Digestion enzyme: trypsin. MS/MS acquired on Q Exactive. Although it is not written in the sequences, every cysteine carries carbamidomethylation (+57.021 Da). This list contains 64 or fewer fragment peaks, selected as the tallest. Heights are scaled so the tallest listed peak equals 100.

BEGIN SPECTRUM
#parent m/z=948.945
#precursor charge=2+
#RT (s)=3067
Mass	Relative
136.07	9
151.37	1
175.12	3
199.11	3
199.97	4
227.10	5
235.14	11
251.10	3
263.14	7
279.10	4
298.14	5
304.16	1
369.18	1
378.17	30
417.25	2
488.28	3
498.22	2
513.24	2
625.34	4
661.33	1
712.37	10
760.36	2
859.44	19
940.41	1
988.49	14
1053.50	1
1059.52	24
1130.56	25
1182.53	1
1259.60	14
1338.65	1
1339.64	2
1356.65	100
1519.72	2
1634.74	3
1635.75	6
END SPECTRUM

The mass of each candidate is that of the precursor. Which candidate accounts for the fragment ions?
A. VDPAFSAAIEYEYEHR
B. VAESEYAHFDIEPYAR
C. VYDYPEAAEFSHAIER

Result: C, VYDYPEAAEFSHAIER. Matched b and y ions per candidate: 1 for A, 1 for B and 17 for C.

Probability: 0.99
Fragment ions: 175.12: y1 | 304.16: y2 | 417.25: y3 | 488.28: y4 | 625.34: y5 | 712.37: y6 | 859.44: y7 | 988.49: y8 | 1059.52: y9 | 1130.56: y10 | 1259.60: y11 | 1356.65: y12 | 1519.72: y13 | 760.36: y13(2+) | 1634.74: y14 | 263.14: b2 | 378.17: b3 | 1338.65: y12-H2O | 1339.64: y12-NH3 | 235.14: a2 | 199.11: int PE-CO | 227.10: int PE | 251.10: int YD-CO | 279.10: int YD | 298.14: int PEA | 369.18: int PEAA | 498.22: int PEAAE | 136.07: immonium Y | 1635.75: y14 isotope